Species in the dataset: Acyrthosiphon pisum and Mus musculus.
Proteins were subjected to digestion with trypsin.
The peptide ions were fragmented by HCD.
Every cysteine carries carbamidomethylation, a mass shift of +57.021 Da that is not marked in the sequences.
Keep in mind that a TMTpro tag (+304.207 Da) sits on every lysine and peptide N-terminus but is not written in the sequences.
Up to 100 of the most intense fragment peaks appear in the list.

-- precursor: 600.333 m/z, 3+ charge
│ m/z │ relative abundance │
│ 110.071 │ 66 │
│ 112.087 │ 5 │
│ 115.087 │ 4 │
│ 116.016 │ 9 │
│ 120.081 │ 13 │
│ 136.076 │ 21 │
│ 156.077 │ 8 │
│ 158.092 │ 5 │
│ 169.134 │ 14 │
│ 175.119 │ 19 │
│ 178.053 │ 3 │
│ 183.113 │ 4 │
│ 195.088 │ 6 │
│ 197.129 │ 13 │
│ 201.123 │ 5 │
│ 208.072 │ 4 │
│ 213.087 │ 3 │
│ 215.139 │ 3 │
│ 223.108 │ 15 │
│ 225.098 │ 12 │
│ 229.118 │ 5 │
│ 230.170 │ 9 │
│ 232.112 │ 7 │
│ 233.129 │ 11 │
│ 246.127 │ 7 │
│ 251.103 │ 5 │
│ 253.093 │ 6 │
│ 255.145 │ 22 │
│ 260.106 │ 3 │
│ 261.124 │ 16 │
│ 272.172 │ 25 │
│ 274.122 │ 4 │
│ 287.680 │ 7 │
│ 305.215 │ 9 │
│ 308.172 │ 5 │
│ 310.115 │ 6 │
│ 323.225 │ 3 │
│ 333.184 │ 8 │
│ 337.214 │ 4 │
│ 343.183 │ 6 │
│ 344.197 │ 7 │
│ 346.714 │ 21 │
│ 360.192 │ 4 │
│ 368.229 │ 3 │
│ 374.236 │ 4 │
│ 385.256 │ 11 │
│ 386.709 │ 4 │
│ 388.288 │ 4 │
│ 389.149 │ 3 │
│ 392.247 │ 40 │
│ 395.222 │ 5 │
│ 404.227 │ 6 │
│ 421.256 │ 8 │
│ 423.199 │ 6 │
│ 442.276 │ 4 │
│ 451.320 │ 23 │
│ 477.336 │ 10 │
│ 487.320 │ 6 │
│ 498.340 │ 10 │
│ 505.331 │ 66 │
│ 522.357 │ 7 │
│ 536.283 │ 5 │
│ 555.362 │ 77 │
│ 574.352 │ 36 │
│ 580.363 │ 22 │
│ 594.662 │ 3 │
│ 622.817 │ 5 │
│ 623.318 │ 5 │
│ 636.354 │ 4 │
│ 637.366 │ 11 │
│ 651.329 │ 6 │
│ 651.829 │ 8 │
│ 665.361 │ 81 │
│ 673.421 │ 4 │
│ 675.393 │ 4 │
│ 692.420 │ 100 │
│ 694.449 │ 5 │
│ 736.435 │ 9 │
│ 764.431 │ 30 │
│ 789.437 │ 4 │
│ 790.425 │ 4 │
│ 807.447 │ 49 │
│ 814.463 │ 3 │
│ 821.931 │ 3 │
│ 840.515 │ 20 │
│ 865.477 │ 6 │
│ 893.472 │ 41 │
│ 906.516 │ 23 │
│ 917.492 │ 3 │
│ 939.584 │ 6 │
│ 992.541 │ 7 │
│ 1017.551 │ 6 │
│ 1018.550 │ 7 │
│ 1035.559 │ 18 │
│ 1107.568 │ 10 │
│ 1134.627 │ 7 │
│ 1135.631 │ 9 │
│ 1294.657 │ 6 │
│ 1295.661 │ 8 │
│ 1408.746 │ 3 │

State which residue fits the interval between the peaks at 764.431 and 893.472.
The observed gap, 129.041, agrees with the residue mass of glutamate (E), 129.043.

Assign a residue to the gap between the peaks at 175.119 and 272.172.
Subtraction gives 97.053, which matches the residue mass of proline (P) (97.053).

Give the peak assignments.
110.071 [imm H]; 112.087 [imm R-NH3]; 158.092 [y1-NH3]; 175.119 [y1]; 195.088 [HG internal]; 201.123 [VE-CO internal]; 225.098 [DH-CO internal]; 229.118 [VE internal]; 232.112 [CV-CO internal]; 246.127 [IC-CO internal]; 253.093 [DH internal]; 255.145 [y2-NH3]; 260.106 [CV internal]; 272.172 [y2]; 274.122 [IC internal]; 305.215 [tag ion]; 308.172 [HGL internal]; 310.115 [DHG internal]; 346.714 [y6 2+]; 368.229 [y3-NH3]; 385.256 [y3]; 389.149 [CVE internal]; 392.247 [b1]; 395.222 [y7-H2O 2+]; 404.227 [y7 2+]; 421.256 [HGLL internal]; 423.199 [DHGL internal]; 477.336 [a2]; 487.320 [b2-H2O]; 498.340 [y4]; 505.331 [b2]; 555.362 [y5]; 594.662 [p-NH3 3+]; 622.817 [b8 2+]; 623.318 [b8 2+ iso1]; 637.366 [a3]; 651.329 [b9 2+]; 651.829 [b9 2+ iso1]; 665.361 [b3]; 675.393 [y6-NH3]; 692.420 [y6]; 736.435 [a4]; 764.431 [b4]; 789.437 [y7-H2O]; 790.425 [y7-NH3]; 807.447 [y7]; 865.477 [a5]; 893.472 [b5]; 906.516 [y8]; 992.541 [b6]; 1017.551 [y9-H2O]; 1018.550 [y9-H2O iso1]; 1035.559 [y9]; 1107.568 [b7]; 1134.627 [y10]; 1135.631 [y10 iso1]; 1294.657 [y11]; 1295.661 [y11 iso1]

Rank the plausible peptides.
SICVEVDHGLLPR [99%]

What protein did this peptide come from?
Thyroid hormone-inducible hepatic protein (Thrsp, Q62264, Mus musculus), residues 65 to 77.